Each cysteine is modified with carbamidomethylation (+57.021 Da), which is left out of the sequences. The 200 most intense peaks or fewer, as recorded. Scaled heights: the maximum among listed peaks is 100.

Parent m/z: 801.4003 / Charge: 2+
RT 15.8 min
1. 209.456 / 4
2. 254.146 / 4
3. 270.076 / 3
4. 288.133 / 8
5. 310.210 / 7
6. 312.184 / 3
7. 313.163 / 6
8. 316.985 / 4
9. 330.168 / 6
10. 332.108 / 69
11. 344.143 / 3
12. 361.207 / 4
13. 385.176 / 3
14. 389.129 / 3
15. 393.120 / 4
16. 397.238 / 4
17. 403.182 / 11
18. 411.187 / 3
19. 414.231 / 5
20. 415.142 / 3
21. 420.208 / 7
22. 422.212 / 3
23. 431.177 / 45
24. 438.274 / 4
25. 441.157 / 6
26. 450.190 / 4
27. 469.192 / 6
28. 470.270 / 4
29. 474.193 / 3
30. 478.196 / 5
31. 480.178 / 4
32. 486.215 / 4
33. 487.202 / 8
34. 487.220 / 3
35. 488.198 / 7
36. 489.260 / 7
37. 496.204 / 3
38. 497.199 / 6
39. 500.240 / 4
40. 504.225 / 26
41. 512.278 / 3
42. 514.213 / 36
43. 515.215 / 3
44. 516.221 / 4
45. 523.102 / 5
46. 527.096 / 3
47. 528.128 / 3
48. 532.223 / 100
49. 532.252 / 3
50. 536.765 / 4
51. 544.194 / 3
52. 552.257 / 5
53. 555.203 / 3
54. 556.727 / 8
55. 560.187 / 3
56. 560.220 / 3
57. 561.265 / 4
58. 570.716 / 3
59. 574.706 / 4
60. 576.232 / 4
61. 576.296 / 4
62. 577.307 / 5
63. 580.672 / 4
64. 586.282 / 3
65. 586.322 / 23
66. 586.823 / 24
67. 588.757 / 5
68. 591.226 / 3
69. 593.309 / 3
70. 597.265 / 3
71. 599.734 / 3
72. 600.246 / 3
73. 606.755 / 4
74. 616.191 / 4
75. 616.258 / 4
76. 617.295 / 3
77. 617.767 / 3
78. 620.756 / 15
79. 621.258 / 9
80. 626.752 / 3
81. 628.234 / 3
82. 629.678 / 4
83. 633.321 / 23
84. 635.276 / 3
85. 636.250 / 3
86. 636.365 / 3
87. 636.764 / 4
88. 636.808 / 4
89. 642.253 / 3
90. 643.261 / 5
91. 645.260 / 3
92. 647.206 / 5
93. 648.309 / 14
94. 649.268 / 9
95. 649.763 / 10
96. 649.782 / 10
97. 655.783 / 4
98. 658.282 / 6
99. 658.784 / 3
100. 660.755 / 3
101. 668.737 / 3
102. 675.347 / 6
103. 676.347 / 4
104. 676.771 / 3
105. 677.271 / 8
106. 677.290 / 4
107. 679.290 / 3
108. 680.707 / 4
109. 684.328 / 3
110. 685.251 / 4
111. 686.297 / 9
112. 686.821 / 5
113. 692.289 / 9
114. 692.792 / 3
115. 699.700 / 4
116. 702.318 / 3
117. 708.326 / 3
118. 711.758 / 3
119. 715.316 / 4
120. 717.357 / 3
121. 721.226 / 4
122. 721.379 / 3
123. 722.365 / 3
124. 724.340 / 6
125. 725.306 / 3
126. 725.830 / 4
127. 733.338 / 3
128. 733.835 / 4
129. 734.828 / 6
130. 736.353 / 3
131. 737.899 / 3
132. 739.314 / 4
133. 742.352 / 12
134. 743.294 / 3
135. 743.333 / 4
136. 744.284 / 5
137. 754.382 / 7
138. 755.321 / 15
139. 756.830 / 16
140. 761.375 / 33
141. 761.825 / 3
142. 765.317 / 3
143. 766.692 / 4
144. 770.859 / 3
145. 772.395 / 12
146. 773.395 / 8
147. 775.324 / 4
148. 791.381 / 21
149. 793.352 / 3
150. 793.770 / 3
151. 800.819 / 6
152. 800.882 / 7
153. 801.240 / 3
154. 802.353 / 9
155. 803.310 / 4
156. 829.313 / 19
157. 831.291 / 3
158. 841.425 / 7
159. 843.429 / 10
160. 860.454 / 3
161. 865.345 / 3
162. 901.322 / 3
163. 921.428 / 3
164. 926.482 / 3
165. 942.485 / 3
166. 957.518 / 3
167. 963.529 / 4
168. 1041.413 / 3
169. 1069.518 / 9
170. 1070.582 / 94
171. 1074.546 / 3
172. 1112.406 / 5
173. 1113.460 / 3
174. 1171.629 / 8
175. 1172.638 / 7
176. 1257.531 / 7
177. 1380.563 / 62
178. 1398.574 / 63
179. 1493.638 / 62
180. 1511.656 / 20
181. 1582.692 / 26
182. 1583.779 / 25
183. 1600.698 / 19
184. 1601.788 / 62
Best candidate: SDEVTPLVQNVTGDK
Estimated confidence: 0.99
Mass error: -5.2 ppm
Explained intensity: 38%
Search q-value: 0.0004
From protein: Threonine synthase (THR4, P16120)
Species: Saccharomyces cerevisiae
Measured neutral mass: 1600.786 Da
Peak labels:
- int PLV, 310.210
- b3, 332.108
- int DEV, 344.143
- y4-NH3, 403.182
- y4, 420.208
- y8-NH3²⁺, 422.212
- b4, 431.177
- a5, 504.225
- b5-H2O, 514.213
- b5-H2O M+1, 515.215
- b5, 532.223
- y11-H2O²⁺, 577.307
- y11²⁺, 586.322
- y11²⁺ M+1, 586.823
- y6, 633.321
- b7-H2O, 724.340
- b7, 742.352
- y7, 761.375
- b8, 841.425
- y8-NH3, 843.429
- y8, 860.454
- y10, 1070.582
- y11, 1171.629
- y11 M+1, 1172.638
- parent, 1601.788

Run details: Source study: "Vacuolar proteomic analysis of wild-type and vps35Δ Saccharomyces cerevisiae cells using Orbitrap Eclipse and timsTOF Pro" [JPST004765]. The biological source of the sample is Saccharomyces cerevisiae. Recorded for this sample: strain: BY4741; material: isolated vacuoles; genotype: wild type; time: stationary phase. The protease here was trypsin.